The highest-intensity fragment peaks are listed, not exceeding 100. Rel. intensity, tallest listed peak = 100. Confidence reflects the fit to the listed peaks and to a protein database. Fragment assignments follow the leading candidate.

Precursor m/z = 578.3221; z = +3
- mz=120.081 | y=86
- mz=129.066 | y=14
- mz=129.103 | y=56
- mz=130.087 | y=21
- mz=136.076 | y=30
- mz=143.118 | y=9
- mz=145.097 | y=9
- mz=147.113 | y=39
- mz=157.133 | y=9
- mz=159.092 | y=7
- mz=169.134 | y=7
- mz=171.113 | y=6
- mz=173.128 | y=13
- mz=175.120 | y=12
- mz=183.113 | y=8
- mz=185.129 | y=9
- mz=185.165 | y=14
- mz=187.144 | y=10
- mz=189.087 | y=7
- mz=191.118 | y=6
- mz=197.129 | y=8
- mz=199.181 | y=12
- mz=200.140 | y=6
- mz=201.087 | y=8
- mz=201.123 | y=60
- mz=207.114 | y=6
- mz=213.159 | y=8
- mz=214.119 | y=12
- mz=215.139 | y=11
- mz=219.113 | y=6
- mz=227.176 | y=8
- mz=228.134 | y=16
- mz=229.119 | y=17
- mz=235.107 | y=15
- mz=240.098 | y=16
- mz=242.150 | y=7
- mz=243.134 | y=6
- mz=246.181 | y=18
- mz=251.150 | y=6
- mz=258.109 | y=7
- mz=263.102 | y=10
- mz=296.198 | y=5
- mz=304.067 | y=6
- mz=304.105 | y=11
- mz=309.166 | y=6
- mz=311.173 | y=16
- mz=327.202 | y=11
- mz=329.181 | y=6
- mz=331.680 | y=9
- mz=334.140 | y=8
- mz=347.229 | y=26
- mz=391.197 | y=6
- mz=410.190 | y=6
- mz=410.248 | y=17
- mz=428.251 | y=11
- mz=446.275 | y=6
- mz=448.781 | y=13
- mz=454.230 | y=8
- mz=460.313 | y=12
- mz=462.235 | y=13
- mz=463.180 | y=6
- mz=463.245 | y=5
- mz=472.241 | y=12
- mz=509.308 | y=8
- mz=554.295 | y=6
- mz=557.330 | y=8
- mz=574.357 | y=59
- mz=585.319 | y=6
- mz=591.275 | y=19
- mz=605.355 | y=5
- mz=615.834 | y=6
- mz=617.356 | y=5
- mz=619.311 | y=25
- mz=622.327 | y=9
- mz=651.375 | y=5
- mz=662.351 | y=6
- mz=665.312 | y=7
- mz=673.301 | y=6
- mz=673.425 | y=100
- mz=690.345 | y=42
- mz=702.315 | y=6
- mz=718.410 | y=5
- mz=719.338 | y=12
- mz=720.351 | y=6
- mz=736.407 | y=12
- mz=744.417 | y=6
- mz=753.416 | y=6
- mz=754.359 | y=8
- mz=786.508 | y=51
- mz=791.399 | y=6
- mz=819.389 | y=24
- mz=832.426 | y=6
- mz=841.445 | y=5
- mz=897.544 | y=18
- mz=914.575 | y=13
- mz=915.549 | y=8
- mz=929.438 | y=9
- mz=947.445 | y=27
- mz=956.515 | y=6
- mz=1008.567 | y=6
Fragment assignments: {"y_1 +K": 147.113, "y_2 +V": 246.181, "y_3 +T": 347.229, "y_4 +L": 460.313, "y_5 +N": 574.357, "y_6 +V": 673.425, "y_7 +L": 786.508, "y_8 +Q": 914.575, "b_2 +DL": 229.119, "b_4 +KD": 472.241, "b_5 +F": 619.311, "b_6 +A": 690.345, "b_7 +E": 819.389, "b_8 +Q": 947.445, "y_1-H2O": 129.103, "y_1-NH3": 130.087, "y_5-NH3": 557.330, "y_8-NH3": 897.544, "y_8-H2O^2": 448.781, "y_13-NH3^2": 744.417, "b_4-H2O": 454.230, "b_8-H2O": 929.438, "a_2": 201.123, "a_6": 662.351, "a_7": 791.399, "internal LV-CO": 185.165, "internal LT-CO": 187.144, "internal FA-CO": 191.118, "internal LT-H2O": 197.129, "internal NL-CO": 200.140, "internal AE": 201.087, "internal LV": 213.159, "internal VN": 214.119, "internal LT": 215.139, "internal FA": 219.113, "internal NL": 228.134, "internal DF-CO": 235.107, "internal EQ-H2O": 240.098, "internal QL": 242.150, "internal EQ": 258.109, "internal DF": 263.102, "internal NLT-H2O": 311.173, "internal LVN": 327.202, "internal NLT": 329.181, "internal DFA": 334.140, "internal KDF": 391.197, "internal VNLT": 428.251, "internal KDFA": 462.235, "internal DFAE": 463.180, "Imm-F": 120.081}
Proposed sequence: DLKDFAEQLVNLTVK
Confidence in the match: near certain
PTMs: none; Chemical formula: C78H129N19O25; Precursor error: +2.2 ppm; Share of listed intensity explained: 70%; Termini: one end was not made by the enzyme

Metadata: The sample was prepared from Maribacter sp. MAR_2009_72. The study asks how particle-associated Maribacter strains degrade laminarin without a canonical polysaccharide utilization locus. Maribacter sp. MAR_2009_72 was grown on limiting casamino acids alone or with added laminarin, glucose or galactose, in triplicate cultures, and whole-cell proteomes were compared. Conditions of this sample: strain: MAR_2009_72 (DSM 29384); material: cells; medium: HaHa_100V with 0.3 g/L casamino acids; treatment: galactose; dose: 2 g/L; time: harvest at OD600 0.25. Enzyme used for proteolysis: trypsin. Instrument: Q Exactive HF; fragmentation: HCD.